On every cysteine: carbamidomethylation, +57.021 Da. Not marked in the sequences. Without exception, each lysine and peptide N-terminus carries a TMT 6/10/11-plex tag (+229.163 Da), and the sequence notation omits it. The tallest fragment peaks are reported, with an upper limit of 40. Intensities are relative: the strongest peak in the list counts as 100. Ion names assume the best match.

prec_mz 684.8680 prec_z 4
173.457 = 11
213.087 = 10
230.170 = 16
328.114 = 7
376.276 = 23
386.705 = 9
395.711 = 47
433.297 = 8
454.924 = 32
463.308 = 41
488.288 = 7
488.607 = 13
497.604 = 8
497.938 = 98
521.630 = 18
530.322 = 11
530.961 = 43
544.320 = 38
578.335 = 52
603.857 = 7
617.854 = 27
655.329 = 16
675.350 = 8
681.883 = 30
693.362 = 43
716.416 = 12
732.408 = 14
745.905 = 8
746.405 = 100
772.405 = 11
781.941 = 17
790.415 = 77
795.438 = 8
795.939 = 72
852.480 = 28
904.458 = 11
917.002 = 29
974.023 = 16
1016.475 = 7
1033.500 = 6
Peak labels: 376.276 [y1 +K], 463.308 [y2 +S], 578.335 [y3 +D], 693.362 [y4 +D], 790.415 [y5 +P], 395.711 [y5^2], 904.458 [y6 +N], 1033.500 [y7 +E], 544.320 [b5^2], 617.854 [b6^2 +F], 681.883 [b7^2 +Q], 454.924 [b7^3], 746.405 [b8^2 +E], 497.938 [b8^3], 795.939 [b9^2 +V], 530.961 [b9^3], 852.480 [b10^2 +L], 917.002 [b11^2 +E], 974.023 [b12^2 +N], 675.350 [y4-18], 772.405 [y5-18], 386.705 [y5-18^2], 1016.475 [y7-17], 213.087 [int PD], 328.114 [int PDD], 230.170 [tag ion]
Proposed peptides:
- FKESHFQEVLENPDDSK - 99%
Elemental formula: C114[13C]12H193N26[15N]3O38; Monoisotopic mass: 2735.4375 Da; Precursor mass error: +2.0 ppm; Share of listed intensity explained: 85%; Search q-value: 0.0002; From protein: Coiled-coil domain-containing protein 136 (CCDC136, Q96JN2); Taxon: Homo sapiens

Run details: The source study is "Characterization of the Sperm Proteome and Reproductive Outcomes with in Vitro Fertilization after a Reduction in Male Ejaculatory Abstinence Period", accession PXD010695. Taxonomy: Homo sapiens. Experimental condition: material: sperm from semen; clinical group: normal. Cleavage enzyme: trypsin. Measured on Orbitrap Fusion (HCD).